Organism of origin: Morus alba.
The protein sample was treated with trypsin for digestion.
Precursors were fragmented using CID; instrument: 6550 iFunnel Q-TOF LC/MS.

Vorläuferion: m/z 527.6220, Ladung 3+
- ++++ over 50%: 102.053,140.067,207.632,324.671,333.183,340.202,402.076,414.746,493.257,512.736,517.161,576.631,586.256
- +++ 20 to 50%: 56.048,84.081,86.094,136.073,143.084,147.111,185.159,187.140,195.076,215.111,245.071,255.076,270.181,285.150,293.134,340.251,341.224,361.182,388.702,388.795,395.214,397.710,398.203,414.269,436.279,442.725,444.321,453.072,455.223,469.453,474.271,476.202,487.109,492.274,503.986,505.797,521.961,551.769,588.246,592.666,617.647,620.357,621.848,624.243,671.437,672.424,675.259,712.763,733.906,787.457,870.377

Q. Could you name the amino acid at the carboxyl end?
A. Lysine (K).

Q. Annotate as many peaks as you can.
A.
mz,ion
147.11,y1+ +K
444.32,y4+ +ALL
672.42,y6+ +DI
787.46,y7+ +D
733.91,y13++
340.20,b3+ +NPK
333.18,b6++ +PLD
397.71,b7++ +E
455.22,b8++ +D
512.74,b9++ +D
195.08,b2-NH3+
324.67,b6-NH3++
388.70,b7-H2O++
84.08,imm(K-NH3)
86.09,imm(L/I)

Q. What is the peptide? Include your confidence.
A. NPKPLDEDDIALLK (secure)